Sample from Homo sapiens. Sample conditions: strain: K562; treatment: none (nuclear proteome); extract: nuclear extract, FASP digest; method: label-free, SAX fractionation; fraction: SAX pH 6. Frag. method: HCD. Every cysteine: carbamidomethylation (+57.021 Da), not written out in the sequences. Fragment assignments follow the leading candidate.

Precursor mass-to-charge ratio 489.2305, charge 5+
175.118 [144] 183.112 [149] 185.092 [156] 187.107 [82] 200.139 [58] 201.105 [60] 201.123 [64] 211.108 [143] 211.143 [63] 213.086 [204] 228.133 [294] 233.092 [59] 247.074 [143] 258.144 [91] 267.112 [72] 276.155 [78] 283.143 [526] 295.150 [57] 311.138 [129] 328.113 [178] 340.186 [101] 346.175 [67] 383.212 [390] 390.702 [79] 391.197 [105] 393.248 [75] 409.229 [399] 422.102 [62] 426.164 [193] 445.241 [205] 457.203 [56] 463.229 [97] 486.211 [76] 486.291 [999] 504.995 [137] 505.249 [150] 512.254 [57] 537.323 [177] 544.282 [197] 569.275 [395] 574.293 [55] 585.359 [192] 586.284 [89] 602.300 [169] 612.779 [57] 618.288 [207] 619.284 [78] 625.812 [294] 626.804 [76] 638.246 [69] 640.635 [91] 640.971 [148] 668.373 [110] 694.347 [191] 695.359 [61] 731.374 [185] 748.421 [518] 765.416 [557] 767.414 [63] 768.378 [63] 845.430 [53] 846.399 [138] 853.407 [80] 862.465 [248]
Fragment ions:
* 175.118 = y1
* 409.229 = y3
* 537.323 = y4
* 765.416 = y6
* 383.212 = y6²⁺
* 544.282 = y10²⁺
* 625.812 = y11²⁺
* 694.347 = y12²⁺
* 463.229 = y12³⁺
* 512.254 = y13³⁺
* 853.407 = y15²⁺
* 569.275 = y15³⁺
* 602.300 = y16³⁺
* 640.635 = y17³⁺
* 311.138 = b2
* 426.164 = b3
* 638.246 = b5
* 295.150 = y2-NH3
* 283.143 = a2
* 185.092 = int. DP-CO
* 213.086 = int. DP
* 328.113 = int. DPD
* 640.971 = y17³⁺+i
Proposed sequence: FYDPDVGNFHYGAGHPMKPHR [0.99]
Cleavages seen: 13 of 20; Protein: Histone deacetylase 3 (HDAC3, O15379); Location: 8-28; Protein's organism: Homo sapiens; Observed mass: 2441.116 Da